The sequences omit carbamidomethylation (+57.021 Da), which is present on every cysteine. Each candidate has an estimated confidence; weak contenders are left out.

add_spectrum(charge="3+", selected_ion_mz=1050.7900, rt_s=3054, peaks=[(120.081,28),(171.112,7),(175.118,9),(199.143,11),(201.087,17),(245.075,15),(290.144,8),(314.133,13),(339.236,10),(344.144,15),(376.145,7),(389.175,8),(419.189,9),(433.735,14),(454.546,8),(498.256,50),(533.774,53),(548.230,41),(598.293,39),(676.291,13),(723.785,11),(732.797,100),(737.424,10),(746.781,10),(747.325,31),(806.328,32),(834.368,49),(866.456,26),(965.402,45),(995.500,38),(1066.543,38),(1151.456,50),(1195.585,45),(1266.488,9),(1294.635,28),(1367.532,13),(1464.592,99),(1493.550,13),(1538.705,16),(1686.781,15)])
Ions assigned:
175.12  y1
290.14  y2
419.19  y3
548.23  y4
676.29  y5
747.33  y6
834.37  y7
965.40  y8
1151.46  y10
1266.49  y11
1367.53  y12
1464.59  y13
732.80  y13++
806.33  y14++
1686.78  b15
723.79  y13-H2O++
199.14  internal-VV
201.09  internal-EA
245.08  internal-DE
314.13  internal-PTD
344.14  internal-EVD
120.08  imm. F
Assignment: [+42.0106]-VVVPATEEEAEVDEFPTDGEMSAQEEDR [probable]
Chemical formula: C131H200N32O56S; Calculated mass: 3149.3507 Da; Mass error: -0.8 ppm; Explained intensity: 60%; Backbone bonds with an ion: 13 of 27; Taxon: Homo sapiens; Observed mass: 3149.348 Da

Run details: Derived from Homo sapiens. Enzymatic digestion was performed using trypsin. Ion dissociation was performed by HCD.